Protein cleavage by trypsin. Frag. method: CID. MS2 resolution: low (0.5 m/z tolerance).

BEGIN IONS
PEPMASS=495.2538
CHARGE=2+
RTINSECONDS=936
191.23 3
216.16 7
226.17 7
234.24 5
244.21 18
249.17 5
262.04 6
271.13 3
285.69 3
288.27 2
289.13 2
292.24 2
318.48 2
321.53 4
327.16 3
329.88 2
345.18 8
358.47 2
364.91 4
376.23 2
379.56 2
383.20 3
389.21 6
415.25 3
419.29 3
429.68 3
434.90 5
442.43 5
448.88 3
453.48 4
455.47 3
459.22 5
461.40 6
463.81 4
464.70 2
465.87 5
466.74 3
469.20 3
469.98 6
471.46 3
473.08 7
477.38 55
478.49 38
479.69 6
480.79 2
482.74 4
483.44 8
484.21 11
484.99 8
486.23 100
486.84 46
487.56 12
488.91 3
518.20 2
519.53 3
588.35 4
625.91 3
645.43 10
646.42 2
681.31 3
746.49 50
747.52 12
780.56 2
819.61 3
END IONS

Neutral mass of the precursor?
Multiplying (m/z − 1.00728) by 2 gives a neutral mass of 988.493 Da.

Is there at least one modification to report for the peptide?
Nope.

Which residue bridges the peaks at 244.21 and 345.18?
A gap of 100.97 fits threonine (T), residue mass 101.05.

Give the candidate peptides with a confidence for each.
1. NETGAQTLR, high, 95%

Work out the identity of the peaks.
288.27 y2, 389.21 y3, 588.35 y5, 645.43 y6, 746.49 y7, 244.21 b2, 345.18 b3, 226.17 b2-H2O, 327.16 b3-H2O, 216.16 a2, 486.23 p-H2O(2+), 646.42 y6 M+1, 747.52 y7 M+1

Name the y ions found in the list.
y2, y3, y5, y6 and y7.

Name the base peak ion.
For m/z 486.23, the assignment is p-H2O(2+): the whole peptide after loss of water.

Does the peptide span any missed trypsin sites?
The peptide contains none.